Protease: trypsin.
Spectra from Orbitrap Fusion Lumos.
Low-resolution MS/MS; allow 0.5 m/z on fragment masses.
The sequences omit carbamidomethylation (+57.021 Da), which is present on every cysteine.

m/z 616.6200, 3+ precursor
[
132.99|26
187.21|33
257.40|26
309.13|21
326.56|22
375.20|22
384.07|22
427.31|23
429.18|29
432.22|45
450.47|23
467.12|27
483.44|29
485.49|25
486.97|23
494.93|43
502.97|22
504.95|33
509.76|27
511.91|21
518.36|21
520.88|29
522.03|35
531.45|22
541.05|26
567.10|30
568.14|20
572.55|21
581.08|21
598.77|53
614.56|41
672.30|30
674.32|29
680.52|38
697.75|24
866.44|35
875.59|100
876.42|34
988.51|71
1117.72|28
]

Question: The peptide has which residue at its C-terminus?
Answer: It is arginine (R).

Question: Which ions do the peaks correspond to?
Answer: 432.22 [y3 +QER], 674.32 [y5 +NK], 988.51 [y8 +LSN], 494.93 [y8^2], 680.52 [y11^2 +NQE], 375.20 [b3 +VDC], 429.18 [y7-H2O^2], 522.03 [b9-H2O^2], 187.21 [a2]

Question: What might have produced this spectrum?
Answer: VDCNNQELSNNKQER
Est. probability: 0.99
Other possibilities: none

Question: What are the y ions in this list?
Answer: y3, y5, y8 and y11.

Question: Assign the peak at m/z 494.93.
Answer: Identity of m/z 494.93: y8^2 - the last 8 residues (LSNNKQER), charge 2+.

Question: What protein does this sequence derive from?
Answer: Trehalose synthase complex regulatory subunit TPS3 (TPS3, P38426), residues 36 to 50.